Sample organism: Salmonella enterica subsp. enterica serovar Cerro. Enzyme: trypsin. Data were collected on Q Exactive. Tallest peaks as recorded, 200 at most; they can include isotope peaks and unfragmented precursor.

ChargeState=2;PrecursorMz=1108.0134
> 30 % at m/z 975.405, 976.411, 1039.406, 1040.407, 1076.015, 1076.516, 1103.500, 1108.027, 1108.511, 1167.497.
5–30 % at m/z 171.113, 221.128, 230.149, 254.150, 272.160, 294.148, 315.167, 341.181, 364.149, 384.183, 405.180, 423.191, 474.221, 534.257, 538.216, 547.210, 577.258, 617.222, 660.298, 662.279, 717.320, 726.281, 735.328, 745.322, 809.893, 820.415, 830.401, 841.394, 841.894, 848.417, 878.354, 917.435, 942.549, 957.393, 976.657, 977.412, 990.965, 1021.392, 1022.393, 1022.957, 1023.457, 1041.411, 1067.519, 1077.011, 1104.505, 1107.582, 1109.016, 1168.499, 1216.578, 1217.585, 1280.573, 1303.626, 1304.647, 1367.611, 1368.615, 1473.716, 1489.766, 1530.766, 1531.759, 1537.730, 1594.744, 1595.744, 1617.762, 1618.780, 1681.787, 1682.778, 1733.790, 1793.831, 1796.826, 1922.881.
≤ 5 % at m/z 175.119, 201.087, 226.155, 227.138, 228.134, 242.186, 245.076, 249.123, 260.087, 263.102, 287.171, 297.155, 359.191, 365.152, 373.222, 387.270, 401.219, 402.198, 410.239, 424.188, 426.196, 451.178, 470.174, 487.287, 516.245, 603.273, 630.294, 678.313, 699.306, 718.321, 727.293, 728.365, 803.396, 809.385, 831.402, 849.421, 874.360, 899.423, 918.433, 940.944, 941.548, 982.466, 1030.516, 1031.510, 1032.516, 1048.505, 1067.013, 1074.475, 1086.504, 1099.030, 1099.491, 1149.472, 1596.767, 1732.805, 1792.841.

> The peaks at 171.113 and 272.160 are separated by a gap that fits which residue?
Spacing 101.047 -> threonine (T), residue mass 101.048.

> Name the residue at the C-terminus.
It is lysine (K).

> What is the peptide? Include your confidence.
{"GLTFDSGGISIKPSEGMDEM(+15.99)K": "confident"}

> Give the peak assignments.
171.113 = b2, 221.128 = int(TF-28), 226.155 = int(KP), 228.134 = int(GGI), 230.149 = y2-64, 242.186 = int(IK), 245.076 = int(DE), 249.123 = int(TF), 254.150 = b3-18, 260.087 = int(DSG), 263.102 = int(FD), 272.160 = b3, 294.148 = y2, 315.167 = int(SGGI), 359.191 = y3-64, 364.149 = int(TFD), 365.152 = int(TFD) 13C, 401.219 = b4-18, 405.180 = y3-18, 423.191 = y3, 474.221 = y4-64, 516.245 = b5-18, 534.257 = b5, 538.216 = y4, 603.273 = b6-18, 617.222 = int(PSEGMD), 660.298 = b7-18, 662.279 = y6-64, 678.313 = b7, 717.320 = b8-18, 718.321 = b8-18 13C, 726.281 = y6, 735.328 = b8, 820.415 = a9, 830.401 = b9-18, 831.402 = b9-18 13C, 841.394 = y16^2+, 841.894 = y16^2+ 13C, 848.417 = b9, 849.421 = b9 13C, 878.354 = y8-64, 917.435 = b10-18, 918.433 = b10-18 13C, 975.405 = y9-64, 976.411 = y9-64 13C, 977.412 = y9-64 13C2, 990.965 = y19-64^2+, 1021.392 = y9-18, 1022.393 = y9-18 13C, 1022.957 = y19^2+, 1023.457 = y19^2+ 13C, 1030.516 = b11-18, 1031.510 = b11-18 13C, 1032.516 = b11-18 13C2, 1039.406 = y9, 1040.407 = y9 13C, 1041.411 = y9 13C2, 1076.015 = p-64^2+, 1076.516 = p-64^2+ 13C, 1077.011 = p-64^2+ 13C2, 1099.491 = p-17^2+, 1103.500 = y10-64, 1104.505 = y10-64 13C, 1149.472 = y10-18, 1167.497 = y10, 1168.499 = y10 13C, 1280.573 = y11, 1303.626 = y12-64, 1367.611 = y12, 1368.615 = y12 13C, 1473.716 = y14-64, 1489.766 = b15, 1537.730 = y14, 1594.744 = y15, 1595.744 = y15 13C, 1681.787 = y16, 1682.778 = y16 13C, 1732.805 = y17-64, 1792.841 = b18, 1793.831 = b18 13C, 1796.826 = y17

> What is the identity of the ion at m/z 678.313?
The peak at m/z 678.313 is b7: the first 7 residues (GLTFDSG), charge 1+.